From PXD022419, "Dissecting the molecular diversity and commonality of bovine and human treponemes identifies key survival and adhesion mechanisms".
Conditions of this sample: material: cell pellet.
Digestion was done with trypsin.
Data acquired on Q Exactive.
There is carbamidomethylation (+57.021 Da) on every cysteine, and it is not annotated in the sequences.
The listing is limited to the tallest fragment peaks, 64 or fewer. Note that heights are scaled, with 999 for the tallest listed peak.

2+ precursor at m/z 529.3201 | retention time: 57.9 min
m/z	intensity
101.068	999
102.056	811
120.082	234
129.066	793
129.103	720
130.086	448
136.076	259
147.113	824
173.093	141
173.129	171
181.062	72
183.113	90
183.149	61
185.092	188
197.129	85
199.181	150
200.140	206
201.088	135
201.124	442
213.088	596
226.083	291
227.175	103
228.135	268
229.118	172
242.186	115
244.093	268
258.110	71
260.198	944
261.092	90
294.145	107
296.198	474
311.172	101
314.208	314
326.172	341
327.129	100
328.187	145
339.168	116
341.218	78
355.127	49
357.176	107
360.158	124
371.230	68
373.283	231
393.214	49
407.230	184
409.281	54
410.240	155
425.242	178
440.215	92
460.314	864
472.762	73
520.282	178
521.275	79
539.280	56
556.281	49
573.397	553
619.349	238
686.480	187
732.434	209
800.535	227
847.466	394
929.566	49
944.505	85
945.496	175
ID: GAENLISILK (99%)
Modifications: none
Calculated mass: 1056.6179 Da
Precursor error: +7.3 ppm
Intensity explained: 49%
Bonds covered: 8 of 9
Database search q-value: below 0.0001
Fragment matches: 102.056 [imm E], 129.066 [b2], 129.103 [y1-H2O], 130.086 [y1-NH3], 147.113 [y1], 242.186 [y2-H2O], 258.110 [b3], 260.198 [y2], 296.198 [internal LIS-H2O], 314.208 [internal LIS], 339.168 [internal ENL-H2O], 341.218 [internal NLI], 355.127 [b4-NH3], 357.176 [internal ENL], 373.283 [y3], 460.314 [y4], 573.397 [y5], 686.480 [y6], 800.535 [y7], 929.566 [y8]
Likely co-fragmented peptide: IPDIVMELK/2 at m/z 529.30, with 326.172 [b3], 520.282 [y4], 619.349 [y5], 732.434 [y6], 847.466 [y7]